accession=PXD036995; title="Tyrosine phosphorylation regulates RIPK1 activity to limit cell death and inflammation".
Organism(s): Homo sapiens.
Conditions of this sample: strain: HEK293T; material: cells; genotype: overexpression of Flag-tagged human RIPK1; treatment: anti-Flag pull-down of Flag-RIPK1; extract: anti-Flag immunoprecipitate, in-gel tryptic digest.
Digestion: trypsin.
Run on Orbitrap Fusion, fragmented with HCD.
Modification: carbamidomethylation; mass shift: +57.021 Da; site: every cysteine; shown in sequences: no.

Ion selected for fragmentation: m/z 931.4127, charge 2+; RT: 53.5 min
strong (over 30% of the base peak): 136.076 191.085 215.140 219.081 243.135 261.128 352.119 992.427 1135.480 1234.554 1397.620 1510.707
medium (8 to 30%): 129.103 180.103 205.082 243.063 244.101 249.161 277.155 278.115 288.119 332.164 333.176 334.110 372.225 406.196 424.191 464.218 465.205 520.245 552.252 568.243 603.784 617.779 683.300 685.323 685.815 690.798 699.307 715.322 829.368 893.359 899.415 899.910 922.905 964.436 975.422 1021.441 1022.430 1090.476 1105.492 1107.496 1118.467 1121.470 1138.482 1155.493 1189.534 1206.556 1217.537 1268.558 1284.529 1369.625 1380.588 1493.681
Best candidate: LEYNYNSHNVYIM[Oxidation]AD (very strong, 99%)
PTMs: oxidation on M13; Calculated mass: 1860.7989 Da; Precursor mass error: +6.4 ppm; Share of listed intensity explained: 78%; Backbone bonds with an ion: 10 of 14; Organism: Aequorea victoria; Precursor neutral mass: 1860.811 Da; Order not fixed by the main ion series: L1-E2, N6-H8, A14-D15
Peak labels: 205.082 [y(2)], 352.119 [y(3)], 465.205 [y(4)], 243.135 [b(2)], 406.196 [b(3)], 520.245 [b(4)], 683.300 [b(5)], 1021.441 [b(8)], 1135.480 [b(9)], 568.243 [b(9)++], 1234.554 [b(10)], 617.779 [b(10)++], 1397.620 [b(11)], 699.307 [b(11)++], 1510.707 [b(12)], 829.368 [b(13)++], 288.119 [y(3)-CH4SO], 334.110 [y(3)-H2O], 1118.467 [b(9)-NH3], 1217.537 [b(10)-NH3], 1380.588 [b(11)-NH3], 690.798 [b(11)-NH3++], 1493.681 [b(12)-NH3], 215.140 [a(2)], 1107.496 [a(9)], 1206.556 [a(10)], 1369.625 [a(11)], 899.415 [p-CH4SO++], 922.905 [p-NH3++], 191.085 [internal M[Oxidation]A-CO], 219.081 [internal M[Oxidation]A], 249.161 [internal YI-CO], 261.128 [internal IM[Oxidation]], 277.155 [internal YI], 278.115 [internal YN], 332.164 [internal IM[Oxidation]A], 424.191 [internal YIM[Oxidation]], 136.076 [Imm-Y], 899.910 [p-CH4SO++ isotope]